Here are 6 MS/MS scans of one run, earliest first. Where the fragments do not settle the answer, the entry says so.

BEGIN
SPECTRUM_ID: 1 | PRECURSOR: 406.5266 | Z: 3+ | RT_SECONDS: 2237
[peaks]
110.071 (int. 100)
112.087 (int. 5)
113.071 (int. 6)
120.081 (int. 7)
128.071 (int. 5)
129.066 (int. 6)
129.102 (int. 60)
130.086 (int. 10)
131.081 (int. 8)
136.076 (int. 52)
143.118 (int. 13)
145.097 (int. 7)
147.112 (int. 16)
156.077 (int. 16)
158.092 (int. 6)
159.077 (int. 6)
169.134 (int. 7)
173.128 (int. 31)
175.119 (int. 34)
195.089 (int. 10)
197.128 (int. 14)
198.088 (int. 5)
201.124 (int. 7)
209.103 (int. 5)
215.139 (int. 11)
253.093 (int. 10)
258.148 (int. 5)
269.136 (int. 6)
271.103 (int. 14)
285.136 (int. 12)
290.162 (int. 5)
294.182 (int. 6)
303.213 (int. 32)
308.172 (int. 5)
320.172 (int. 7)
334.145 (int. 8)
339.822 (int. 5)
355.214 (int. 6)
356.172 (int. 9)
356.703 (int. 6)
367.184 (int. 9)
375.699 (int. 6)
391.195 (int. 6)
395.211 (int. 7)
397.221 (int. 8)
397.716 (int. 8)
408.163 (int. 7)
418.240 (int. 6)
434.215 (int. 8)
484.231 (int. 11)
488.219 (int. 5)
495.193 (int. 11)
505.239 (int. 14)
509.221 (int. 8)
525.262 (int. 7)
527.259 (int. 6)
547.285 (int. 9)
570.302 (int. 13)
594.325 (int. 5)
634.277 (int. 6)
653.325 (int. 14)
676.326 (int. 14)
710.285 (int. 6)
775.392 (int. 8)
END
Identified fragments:
y1 +H: 156.077
y2 +D: 271.103
y3 +H: 408.163
y4 +S: 495.193
y6 +SQ: 710.285
y9²⁺ +HGL: 509.221
y9³⁺: 339.822
b2 +SL: 201.124
y2-H2O: 253.093
b3-H2O: 320.172
a2: 173.128
int(LHG): 308.172
immonium H: 110.071
Sequence: SLHGLSQSHDH
Est. probability: 0.95
Close rivals: n/a
Elemental formula: C50H76N18O18
Cleavages seen: 6 of 10
Termini: one end was not made by the enzyme

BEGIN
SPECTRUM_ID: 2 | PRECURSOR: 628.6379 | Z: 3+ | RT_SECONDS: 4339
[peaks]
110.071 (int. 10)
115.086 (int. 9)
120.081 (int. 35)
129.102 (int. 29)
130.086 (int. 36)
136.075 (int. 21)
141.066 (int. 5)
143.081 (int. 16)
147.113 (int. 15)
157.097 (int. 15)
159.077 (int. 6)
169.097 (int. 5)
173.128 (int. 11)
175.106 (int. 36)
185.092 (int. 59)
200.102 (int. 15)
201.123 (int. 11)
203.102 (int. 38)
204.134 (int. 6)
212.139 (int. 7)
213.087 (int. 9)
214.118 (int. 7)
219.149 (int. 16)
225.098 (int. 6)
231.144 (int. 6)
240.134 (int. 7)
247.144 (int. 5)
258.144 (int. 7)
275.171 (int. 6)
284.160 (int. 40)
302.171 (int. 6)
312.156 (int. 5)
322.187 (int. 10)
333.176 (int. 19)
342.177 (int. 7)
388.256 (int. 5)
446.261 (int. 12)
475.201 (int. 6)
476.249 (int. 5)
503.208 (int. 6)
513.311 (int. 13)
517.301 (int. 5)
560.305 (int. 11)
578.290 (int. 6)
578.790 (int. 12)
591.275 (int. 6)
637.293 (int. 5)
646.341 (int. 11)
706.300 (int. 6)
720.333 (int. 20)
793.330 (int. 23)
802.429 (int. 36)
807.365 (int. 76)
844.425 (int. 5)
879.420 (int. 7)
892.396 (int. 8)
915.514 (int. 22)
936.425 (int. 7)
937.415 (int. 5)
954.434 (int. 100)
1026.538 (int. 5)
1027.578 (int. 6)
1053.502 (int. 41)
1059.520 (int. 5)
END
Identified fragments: nothing assigned
Sequence: no confident match

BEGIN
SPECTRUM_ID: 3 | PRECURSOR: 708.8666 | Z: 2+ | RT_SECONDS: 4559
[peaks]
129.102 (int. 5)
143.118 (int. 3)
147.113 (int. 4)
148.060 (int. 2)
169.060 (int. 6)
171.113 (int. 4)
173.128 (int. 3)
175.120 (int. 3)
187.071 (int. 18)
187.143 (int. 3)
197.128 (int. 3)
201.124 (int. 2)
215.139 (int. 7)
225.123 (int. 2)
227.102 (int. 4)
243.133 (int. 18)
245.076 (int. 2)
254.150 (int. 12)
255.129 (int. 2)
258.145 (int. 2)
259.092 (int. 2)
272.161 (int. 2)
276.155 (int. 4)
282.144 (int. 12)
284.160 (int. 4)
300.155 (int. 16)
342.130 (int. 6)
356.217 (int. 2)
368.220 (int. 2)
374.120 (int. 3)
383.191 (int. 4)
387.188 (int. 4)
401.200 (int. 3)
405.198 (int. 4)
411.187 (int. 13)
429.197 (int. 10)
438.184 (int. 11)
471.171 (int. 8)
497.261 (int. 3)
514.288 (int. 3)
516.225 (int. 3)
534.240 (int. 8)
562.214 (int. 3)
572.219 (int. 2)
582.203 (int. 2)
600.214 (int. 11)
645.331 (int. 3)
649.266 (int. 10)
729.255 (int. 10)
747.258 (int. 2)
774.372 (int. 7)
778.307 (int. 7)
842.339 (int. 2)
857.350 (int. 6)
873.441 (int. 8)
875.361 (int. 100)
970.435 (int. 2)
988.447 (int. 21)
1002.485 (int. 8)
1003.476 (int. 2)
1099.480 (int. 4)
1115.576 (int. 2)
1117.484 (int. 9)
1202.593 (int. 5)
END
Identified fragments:
y1 +R: 175.120
y5: 645.331
y6 +E: 774.372
y7 +V: 873.441
y8 +E: 1002.485
y9 +L: 1115.576
y10 +S: 1202.593
b2 +IT: 215.139
b2-H2O: 197.128
b3-H2O: 284.160
a2: 187.143
Sequence: ITSLEVEN(deam)QNLR
Est. probability: 0.35
Close rivals: ITSLEVENQ(deam)NLR 0.30; ITSLEVENQN(deam)LR 0.15
The site of the modification is ambiguous.

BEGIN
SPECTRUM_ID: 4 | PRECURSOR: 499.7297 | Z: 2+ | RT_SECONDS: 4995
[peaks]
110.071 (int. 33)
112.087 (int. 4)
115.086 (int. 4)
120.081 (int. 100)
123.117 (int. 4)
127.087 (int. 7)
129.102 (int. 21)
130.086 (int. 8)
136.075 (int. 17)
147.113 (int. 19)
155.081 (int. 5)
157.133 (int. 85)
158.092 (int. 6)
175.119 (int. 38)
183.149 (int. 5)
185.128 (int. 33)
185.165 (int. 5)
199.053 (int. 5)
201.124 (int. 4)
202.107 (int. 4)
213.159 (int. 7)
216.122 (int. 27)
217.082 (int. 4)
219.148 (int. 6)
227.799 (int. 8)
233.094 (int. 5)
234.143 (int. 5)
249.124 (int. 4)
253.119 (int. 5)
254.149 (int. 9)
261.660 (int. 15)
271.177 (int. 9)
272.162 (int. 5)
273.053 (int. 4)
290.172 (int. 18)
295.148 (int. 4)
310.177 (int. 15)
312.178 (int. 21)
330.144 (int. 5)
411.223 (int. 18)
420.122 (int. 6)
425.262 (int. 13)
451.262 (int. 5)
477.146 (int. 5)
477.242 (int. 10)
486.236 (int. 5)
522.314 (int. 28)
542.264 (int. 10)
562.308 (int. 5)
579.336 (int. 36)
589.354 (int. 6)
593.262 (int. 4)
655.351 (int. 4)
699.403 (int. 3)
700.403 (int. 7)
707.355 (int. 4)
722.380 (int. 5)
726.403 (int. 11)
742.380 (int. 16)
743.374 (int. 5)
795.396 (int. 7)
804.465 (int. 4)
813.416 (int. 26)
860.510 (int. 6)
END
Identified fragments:
y1 +R: 175.119
y2 +H: 312.178
y3 +L: 425.262
y4 +P: 522.314
y4²⁺: 261.660
y5 +G: 579.336
y5²⁺: 290.172
y6 +F: 726.403
b2 +C(pyrocam)E: 273.053
b3 +F: 420.122
b4 +G: 477.146
y1-NH3: 158.092
y2-NH3: 295.148
y5-NH3: 562.308
int(GP-CO): 127.087
int(GP): 155.081
immonium H: 110.071
immonium R-NH3: 112.087
immonium F: 120.081
Sequence: C(pyrocam)EFGPLHR
Est. probability: 0.75
Close rivals: n/a

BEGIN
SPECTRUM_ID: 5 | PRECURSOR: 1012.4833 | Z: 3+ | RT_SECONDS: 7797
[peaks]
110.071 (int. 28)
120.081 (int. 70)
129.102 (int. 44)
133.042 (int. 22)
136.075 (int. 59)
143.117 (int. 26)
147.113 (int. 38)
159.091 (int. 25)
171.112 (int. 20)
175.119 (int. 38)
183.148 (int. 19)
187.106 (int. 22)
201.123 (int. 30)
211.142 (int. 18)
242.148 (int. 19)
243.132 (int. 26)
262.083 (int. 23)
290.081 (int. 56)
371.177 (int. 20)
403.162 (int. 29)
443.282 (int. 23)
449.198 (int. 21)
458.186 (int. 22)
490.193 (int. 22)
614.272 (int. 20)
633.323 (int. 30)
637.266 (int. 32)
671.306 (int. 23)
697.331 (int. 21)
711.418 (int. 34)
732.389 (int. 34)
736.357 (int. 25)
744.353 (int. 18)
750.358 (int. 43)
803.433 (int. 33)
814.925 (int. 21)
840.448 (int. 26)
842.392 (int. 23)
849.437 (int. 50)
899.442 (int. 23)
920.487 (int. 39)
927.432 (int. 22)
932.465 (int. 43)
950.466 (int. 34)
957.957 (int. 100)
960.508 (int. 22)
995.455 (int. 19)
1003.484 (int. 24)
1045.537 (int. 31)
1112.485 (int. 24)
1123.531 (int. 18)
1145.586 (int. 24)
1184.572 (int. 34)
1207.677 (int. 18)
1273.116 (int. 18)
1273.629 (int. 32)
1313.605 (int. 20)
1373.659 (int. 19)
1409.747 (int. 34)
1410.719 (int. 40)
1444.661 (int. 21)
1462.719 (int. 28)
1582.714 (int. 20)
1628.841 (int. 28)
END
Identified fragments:
y1 +R: 175.119
y6: 637.266
y7 +L: 750.358
y8 +V: 849.437
y9 +T: 950.466
y11 +SF: 1184.572
y12 +E: 1313.605
y13 +M: 1444.661
y24²⁺: 1273.116
b2 +C(cam)E: 290.081
b3 +L: 403.162
b4 +S: 490.193
y9-H2O: 932.465
b9-H2O: 927.432
a1: 133.042
a2: 262.083
immonium H: 110.071
immonium F: 120.081
y24²⁺ 13C: 1273.629
Sequence: C(cam)ELSPISASHPVQALMESFTVLSGC(cam)ASR selected as M+1
Est. probability: 0.80
Close rivals: C(cam)ELSPISASHPVQ(deam)ALMESFTVLSGC(cam)ASR 0.10
The 1 Da shift has two readings: isotope or deamidation.

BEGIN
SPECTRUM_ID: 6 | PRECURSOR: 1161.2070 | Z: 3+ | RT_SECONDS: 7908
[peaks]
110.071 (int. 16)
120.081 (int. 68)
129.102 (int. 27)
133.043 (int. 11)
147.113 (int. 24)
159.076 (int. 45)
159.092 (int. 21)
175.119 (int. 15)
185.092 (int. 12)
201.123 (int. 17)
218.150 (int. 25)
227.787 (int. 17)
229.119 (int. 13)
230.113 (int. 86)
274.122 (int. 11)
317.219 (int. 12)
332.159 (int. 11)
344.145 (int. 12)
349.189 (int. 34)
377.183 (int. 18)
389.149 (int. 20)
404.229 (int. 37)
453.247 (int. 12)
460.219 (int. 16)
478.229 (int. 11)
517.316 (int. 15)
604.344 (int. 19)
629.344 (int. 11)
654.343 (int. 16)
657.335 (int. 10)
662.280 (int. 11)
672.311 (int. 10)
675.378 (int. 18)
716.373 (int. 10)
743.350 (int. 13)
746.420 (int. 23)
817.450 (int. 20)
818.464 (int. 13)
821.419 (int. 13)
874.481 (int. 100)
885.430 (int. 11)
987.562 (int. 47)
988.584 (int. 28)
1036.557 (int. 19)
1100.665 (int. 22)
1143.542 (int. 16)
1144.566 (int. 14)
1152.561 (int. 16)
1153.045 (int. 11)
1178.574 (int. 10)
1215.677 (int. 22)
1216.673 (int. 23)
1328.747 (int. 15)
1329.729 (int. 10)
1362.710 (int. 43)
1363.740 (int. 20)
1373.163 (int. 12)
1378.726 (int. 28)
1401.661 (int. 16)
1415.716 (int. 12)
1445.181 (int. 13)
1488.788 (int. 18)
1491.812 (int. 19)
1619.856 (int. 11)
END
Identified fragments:
y1 +K: 147.113
y2 +A: 218.150
y3 +W: 404.229
y4 +L: 517.316
y5 +S: 604.344
y6 +A: 675.378
y7 +A: 746.420
y8 +A: 817.450
y9 +G: 874.481
y10 +L: 987.562
y12 +DL: 1215.677
y13 +L: 1328.747
y14 +C(cam): 1488.788
y26²⁺: 1373.163
y27²⁺ +G: 1401.661
y28²⁺ +S: 1445.181
b2 +TG: 159.076
b3 +A: 230.113
b4 +F: 377.183
b5 +T: 478.229
y1-H2O: 129.102
y2-NH3: 201.123
b5-H2O: 460.219
b7-H2O: 662.280
a4: 349.189
int(LD): 229.119
int(C(cam)L): 274.122
int(C(cam)LD): 389.149
immonium H: 110.071
immonium F: 120.081
immonium C(cam): 133.043
immonium W: 159.092
y12 13C: 1216.673
Sequence: TGAFTDSGPDSDFHAN(deam)GTDVC(cam)LDLLGAAASLWAK
Est. probability: 0.70
Close rivals: n/a

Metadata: Species sampled: Mus musculus. FASP digestion (TCEP reduction, iodoacetamide alkylation, trypsin/LysC), C18 StageTip desalting; nanoLC on 50 cm C18 column, 150 min gradient, Orbitrap Exploris 480, data-dependent HCD acquisition, label-free quantification. Proteins were cut into peptides with trypsin. Instrument: Orbitrap Exploris 480; fragmentation: HCD.